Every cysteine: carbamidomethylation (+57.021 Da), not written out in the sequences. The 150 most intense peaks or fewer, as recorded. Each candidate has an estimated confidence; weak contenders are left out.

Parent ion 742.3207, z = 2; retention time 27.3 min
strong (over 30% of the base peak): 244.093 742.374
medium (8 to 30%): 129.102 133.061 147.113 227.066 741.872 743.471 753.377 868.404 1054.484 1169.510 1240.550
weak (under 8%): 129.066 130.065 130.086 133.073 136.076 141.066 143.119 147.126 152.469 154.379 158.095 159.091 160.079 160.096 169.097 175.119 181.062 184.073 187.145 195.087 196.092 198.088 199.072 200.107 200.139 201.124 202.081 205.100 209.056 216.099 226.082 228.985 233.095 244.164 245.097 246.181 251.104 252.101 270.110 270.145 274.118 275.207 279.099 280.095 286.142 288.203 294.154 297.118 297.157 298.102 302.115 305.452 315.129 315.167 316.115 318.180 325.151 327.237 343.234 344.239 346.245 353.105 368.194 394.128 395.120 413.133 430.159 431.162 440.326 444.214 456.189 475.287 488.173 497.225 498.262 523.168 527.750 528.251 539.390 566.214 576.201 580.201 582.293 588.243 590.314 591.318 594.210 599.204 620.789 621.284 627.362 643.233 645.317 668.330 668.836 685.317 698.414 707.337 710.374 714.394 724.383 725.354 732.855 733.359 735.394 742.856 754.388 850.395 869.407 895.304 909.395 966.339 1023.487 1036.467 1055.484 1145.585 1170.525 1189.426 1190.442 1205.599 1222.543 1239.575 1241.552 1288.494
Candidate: DQADWDYDEAKK - very strong
Mods: none
Error: +0.4 ppm
Explained intensity: 46%
Identified fragments: 129.10: y1-18, 130.09: y1-17, 136.08: Y immonium, 147.11: y1, 159.09: W immonium, 160.10: W immonium isotope, 200.14: int(AK), 216.10: a2, 226.08: b2-18, 227.07: b2-17, 244.09: b2, 245.10: b2 isotope, 251.10: int(DY-28), 274.12: int(DW-28), 275.21: y2, 279.10: int(DY), 297.12: b3-18, 298.10: b3-17, 302.12: int(DW), 315.13: b3, 316.12: int(DEA), 346.25: y3, 413.13: b4-17, 430.16: b4, 431.16: b4 isotope, 475.29: y4, 523.17: int(DYDE), 527.75: y8^2+, 528.25: y8^2+ isotope, 580.20: int(DWDY), 590.31: y5, 591.32: y5 isotope, 599.20: b5-17, 753.38: y6, 850.40: y7-18, 868.40: y7, 869.41: y7 isotope, 1036.47: y8-18, 1054.48: y8, 1055.48: y8 isotope, 1169.51: y9, 1222.54: y10-18, 1240.55: y10, 1241.55: y10 isotope

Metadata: The digestion used trypsin. Fragmentation: HCD; instrument: Orbitrap Exploris 480.